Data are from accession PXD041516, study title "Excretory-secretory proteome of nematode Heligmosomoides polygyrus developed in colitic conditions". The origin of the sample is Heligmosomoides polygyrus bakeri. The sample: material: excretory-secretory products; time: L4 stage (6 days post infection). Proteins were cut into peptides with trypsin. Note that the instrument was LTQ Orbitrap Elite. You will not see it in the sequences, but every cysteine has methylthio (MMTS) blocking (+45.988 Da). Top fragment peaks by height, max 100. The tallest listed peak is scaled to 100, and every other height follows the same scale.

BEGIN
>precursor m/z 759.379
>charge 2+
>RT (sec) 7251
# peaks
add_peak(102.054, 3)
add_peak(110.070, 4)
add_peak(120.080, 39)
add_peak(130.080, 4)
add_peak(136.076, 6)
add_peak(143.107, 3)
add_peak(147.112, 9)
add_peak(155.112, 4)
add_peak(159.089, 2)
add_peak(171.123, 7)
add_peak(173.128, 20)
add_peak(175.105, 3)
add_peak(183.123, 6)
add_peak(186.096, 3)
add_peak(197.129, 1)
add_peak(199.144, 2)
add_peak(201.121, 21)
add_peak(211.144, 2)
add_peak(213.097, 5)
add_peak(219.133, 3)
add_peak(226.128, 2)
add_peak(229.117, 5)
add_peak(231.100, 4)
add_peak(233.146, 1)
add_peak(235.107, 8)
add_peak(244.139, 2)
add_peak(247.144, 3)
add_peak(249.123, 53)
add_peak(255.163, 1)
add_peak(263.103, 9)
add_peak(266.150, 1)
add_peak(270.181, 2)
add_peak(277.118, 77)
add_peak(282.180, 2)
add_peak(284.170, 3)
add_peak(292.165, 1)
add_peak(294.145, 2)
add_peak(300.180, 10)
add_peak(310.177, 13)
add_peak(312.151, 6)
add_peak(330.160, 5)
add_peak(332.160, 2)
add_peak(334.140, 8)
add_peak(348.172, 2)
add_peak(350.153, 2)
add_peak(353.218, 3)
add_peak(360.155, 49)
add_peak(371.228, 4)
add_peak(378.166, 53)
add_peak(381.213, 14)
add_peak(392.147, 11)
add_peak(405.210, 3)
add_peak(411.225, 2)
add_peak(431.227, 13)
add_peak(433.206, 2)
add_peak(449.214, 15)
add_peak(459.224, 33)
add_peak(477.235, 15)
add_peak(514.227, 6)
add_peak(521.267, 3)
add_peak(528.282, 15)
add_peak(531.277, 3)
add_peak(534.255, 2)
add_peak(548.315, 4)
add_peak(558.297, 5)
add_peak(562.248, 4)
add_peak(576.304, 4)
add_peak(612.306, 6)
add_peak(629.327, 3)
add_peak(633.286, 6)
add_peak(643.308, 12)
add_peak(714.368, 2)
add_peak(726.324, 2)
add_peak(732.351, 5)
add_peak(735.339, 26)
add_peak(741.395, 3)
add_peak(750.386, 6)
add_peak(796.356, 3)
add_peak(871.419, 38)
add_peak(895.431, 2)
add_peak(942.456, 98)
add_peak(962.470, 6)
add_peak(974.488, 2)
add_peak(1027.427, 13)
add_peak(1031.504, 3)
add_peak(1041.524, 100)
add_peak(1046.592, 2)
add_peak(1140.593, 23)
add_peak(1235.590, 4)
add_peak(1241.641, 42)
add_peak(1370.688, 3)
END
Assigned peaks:
- 102.054: imm. E
- 120.080: imm. F
- 136.076: imm. Y
- 147.112: y1
- 173.128: int(TV-CO)
- 199.144: int(VV)
- 201.121: int(TV)
- 229.117: int(LD)
- 231.100: int(ET)
- 235.107: int(AY)
- 249.123: a2
- 263.103: int(DF)
- 270.181: int(VVA)
- 277.118: b2
- 292.165: y2-H2O
- 310.177: y2
- 334.140: int(DFA)
- 360.155: b3-H2O
- 371.228: int(TVVA)
- 378.166: b3
- 381.213: y3
- 459.224: b4-H2O
- 477.235: b4
- 521.267: y9++
- 528.282: y4
- 558.297: b5-H2O
- 576.304: b5
- 629.327: b6-H2O
- 643.308: y5
- 871.419: y7
- 942.456: y8
- 1041.524: y9
- 1140.593: y10
- 1241.641: y11
- 1370.688: y12
Possible sequences:
1. FETVVALDDFAYK: confident, 99%
Theoretical neutral mass: 1516.7450 Da
Bond coverage: 11 of 12
Protein match: Ground-like domain-containing protein (HPBE_LOCUS8523, A0A3P7YZA4)
Protein positions: 63-75
Organism: Heligmosomoides polygyrus
Residues the ladder does not order: L7-D8